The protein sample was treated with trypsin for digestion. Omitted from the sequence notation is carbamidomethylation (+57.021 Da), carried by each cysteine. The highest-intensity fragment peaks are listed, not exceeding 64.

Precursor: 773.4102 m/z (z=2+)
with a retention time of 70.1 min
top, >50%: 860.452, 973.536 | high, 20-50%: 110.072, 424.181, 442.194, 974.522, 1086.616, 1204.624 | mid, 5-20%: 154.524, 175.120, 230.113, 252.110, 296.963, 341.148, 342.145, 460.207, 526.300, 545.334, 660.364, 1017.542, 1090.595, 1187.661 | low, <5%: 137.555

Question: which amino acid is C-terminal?
Arginine, i.e. R.

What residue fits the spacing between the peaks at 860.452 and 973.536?
The separation is 113.084, consistent with leucine or isoleucine (L/I) at residue mass 113.084.

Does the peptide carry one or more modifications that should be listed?
Modifications to report: none.

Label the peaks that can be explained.
175.120 = y1 +R, 545.334 = y4 +ELK, 660.364 = y5 +D, 860.452 = y7 +AE, 973.536 = y8 +I, 1086.616 = y9 +L, 1187.661 = y10 +T, 460.207 = b4, 341.148 = b3-H2O, 442.194 = b4-H2O, 230.113 = int TQ

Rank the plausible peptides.
ETQTLIAEDELKR 0.99

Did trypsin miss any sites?
Total missed: 1 (after K12).

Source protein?
ParB/RepB/Spo0J family partition protein (F7218_06275, A0A1Q2Q781, Helicobacter pylori), residues 239 to 251.